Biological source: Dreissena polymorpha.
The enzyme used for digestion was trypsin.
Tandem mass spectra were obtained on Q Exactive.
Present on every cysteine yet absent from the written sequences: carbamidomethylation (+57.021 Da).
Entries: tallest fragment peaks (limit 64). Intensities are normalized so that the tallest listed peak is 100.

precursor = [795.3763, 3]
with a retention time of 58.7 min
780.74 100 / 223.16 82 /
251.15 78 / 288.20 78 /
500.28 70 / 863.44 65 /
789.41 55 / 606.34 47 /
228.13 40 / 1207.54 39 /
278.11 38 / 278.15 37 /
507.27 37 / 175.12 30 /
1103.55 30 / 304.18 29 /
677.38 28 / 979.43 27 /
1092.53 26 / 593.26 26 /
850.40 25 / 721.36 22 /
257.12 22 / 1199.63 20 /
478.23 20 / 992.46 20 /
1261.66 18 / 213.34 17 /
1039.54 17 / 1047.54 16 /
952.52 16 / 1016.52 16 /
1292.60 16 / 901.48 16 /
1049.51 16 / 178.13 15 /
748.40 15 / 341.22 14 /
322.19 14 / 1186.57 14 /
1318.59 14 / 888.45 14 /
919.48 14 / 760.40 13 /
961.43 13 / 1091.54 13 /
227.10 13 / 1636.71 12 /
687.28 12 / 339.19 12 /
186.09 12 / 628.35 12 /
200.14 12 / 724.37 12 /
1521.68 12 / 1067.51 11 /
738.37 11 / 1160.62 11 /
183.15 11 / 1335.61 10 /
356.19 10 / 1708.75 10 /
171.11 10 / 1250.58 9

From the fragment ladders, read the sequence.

A precursor at m/z 795.3763 with charge 3+ means a neutral mass of 2383.107 Da.

Beginning at water plus a proton (19.018), read the y ions from the C-terminus:
y2 278.15: +259.13 = a gap that could be K + M
y4 478.23: +200.08 = a gap that could be A + E
y5 593.26: +115.03 = D
y6 721.36: +128.10 = K
y7 850.40: +129.04 = E
y8 979.43: +129.03 = E
y9 1092.53: +113.10 = L/I
y10 1207.54: +115.01 = D
y11 1335.61: +128.07 = Q
y12 1521.68: +186.07 = W
y13 1636.71: +115.03 = D
MH+ minus the last y ion: 747.40 = unidentified residues

b series from the N-terminal end, starting value H+ (1.007):
b2 251.15: +250.14 = a gap that could be H + L/I
b3 322.19: +71.04 = A
b5 507.27: +185.08 = a gap that could be A + N, or G + Q
b6 606.34: +99.07 = V
b7 677.38: +71.04 = A
b8 748.40: +71.02 = A
b9 863.44: +115.04 = D
b10 1049.51: +186.07 = W
b12 1292.60: +243.09 = a gap that could be D + Q, or E + N, or G + W

The steps fix [250.14]A[185.08]VAADWQDLEEKD[200.08][259.13], where a mass stands for residues that they leave open. Mass does not tell L from I, so L stands for either.

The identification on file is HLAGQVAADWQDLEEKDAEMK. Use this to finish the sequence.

HL weighs 250.143, for the gap of 250.14.
GQ weighs 185.080, for the gap of 185.08.
AE weighs 200.080, for the gap of 200.08.
MK weighs 259.135, for the gap of 259.13.
Total: 2383.111 Da calculated, 2383.107 Da from the precursor.

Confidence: 99%
Matched peaks: 171.11 -> int(VA), 186.09 -> int(GQ), 223.16 -> a2, 251.15 -> b2, 257.12 -> int(AGQ), 278.15 -> y2, 304.18 -> b3-H2O, 322.19 -> b3, 339.19 -> b7++, 356.19 -> int(AGQV), 478.23 -> y4, 507.27 -> b5, 593.26 -> y5, 606.34 -> b6, 677.38 -> b7, 721.36 -> y6, 748.40 -> b8, 850.40 -> y7, 863.44 -> b9, 961.43 -> y8-H2O, 979.43 -> y8, 1049.51 -> b10, 1067.51 -> y19++, 1092.53 -> y9, 1207.54 -> y10, 1292.60 -> b12, 1318.59 -> y11-NH3, 1335.61 -> y11, 1521.68 -> y12, 1636.71 -> y13
Looks chimeric with: LNLM[Oxidation]SQQM[Oxidation]IPDLR (2+), giving 175.12 -> y1, 228.13 -> b2, 288.20 -> y2, 341.22 -> b3, 500.28 -> y4, 760.40 -> y6, 1016.52 -> y8, 1103.55 -> y9, 1250.58 -> y10